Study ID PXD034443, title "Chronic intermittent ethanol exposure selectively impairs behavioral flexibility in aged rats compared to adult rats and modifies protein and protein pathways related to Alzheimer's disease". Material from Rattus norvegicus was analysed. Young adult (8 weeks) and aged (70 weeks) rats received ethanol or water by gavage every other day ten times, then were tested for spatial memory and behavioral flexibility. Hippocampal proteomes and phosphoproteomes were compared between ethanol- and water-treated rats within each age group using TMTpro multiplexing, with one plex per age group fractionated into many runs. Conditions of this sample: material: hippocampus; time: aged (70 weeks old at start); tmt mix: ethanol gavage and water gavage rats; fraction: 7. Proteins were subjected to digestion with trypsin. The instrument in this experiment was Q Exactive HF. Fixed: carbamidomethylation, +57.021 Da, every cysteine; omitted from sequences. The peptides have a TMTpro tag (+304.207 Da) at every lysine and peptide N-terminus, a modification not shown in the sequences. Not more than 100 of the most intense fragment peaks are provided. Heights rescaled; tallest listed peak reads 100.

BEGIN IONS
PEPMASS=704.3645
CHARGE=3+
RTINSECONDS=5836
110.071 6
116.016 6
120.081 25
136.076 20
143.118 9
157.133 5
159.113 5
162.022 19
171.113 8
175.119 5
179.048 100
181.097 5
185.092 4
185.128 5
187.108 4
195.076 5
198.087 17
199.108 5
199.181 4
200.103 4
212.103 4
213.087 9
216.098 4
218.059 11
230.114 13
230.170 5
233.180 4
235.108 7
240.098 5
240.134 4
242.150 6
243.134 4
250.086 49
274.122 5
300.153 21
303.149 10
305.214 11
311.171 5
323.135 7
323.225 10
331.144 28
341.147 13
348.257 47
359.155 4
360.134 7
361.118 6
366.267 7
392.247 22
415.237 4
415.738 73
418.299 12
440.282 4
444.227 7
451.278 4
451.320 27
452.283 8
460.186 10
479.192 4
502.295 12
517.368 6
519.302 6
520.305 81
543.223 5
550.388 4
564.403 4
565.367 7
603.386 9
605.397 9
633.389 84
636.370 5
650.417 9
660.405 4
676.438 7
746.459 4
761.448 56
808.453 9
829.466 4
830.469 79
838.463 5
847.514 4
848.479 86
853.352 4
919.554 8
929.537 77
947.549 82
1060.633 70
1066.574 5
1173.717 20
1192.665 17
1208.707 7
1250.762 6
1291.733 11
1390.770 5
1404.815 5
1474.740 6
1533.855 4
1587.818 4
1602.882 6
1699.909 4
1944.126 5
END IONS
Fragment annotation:
143.118 → int GI-CO
159.113 → int SV-CO
171.113 → int GI
179.048 → y1
187.108 → int SV
198.087 → int QS-H2O
200.103 → int QA
212.103 → int TQ-H2O
216.098 → int QS
218.059 → int CG
230.114 → int TQ
242.150 → int QL
243.134 → int IE
250.086 → y2
274.122 → int LC
300.153 → int GIE
305.214 → cleaved tag
331.144 → int LCG
341.147 → int ETQ-H2O
359.155 → int ETQ
360.134 → y3-H2O
361.118 → y3-NH3
392.247 → b1
444.227 → int LLCG
460.186 → int CGIE
479.192 → y4
502.295 → b2-H2O
520.305 → b2
605.397 → a3
633.389 → b3
761.448 → b4
830.469 → b5-H2O
848.479 → b5
919.554 → a6
929.537 → b6-H2O
947.549 → b6
1060.633 → b7
1173.717 → b8
1390.770 → b10
Peptide: SQLQSVLLCGIETQAC (near certain)
Chemical formula: C82[13C]7H152N22[15N]2O30S2; Cleavages seen: 12 of 15; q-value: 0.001; Observed mass: 2110.072 Da; Order not shown by the fragments: C9-G10, I11-E12, T13-Q14